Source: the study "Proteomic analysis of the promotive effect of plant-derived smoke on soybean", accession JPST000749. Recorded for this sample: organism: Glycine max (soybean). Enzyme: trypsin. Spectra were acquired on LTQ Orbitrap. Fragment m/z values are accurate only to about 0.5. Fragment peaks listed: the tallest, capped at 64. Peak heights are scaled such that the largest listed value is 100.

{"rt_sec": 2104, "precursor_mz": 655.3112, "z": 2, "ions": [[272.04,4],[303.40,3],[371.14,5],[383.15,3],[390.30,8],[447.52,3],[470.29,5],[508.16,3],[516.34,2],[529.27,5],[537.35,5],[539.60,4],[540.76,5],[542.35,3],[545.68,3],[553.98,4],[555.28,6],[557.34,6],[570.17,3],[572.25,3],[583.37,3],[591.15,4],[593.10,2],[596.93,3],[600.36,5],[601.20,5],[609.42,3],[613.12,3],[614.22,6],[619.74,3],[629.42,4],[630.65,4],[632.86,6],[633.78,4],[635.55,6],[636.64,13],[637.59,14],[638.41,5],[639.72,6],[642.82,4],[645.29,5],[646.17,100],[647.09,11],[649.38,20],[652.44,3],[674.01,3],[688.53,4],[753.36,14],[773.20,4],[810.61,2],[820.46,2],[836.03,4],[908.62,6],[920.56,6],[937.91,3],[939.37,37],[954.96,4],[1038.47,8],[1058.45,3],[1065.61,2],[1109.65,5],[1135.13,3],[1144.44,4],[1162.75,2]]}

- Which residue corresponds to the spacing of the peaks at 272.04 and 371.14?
  It works out to 99.10, which fits valine (V) (residue mass 99.07).

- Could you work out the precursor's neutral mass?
  The m/z less the proton mass (1.00728), all multiplied by 2, is 1308.608 Da.

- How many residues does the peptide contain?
  Residue count: 11.

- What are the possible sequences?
  AEAVWTDFSQR
Certainty: 99%

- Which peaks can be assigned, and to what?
  303.40,y2
390.30,y3
537.35,y4
652.44,y5
753.36,y6
939.37,y7
1038.47,y8
1109.65,y9
272.04,b3
371.14,b4
557.34,b5
920.56,b8
646.17,parent-H2O++

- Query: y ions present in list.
  y2, y3, y4, y5, y6, y7, y8 and y9.

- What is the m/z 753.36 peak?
  The m/z 753.36 peak is y6, meaning the last 6 residues (TDFSQR), charge 1+.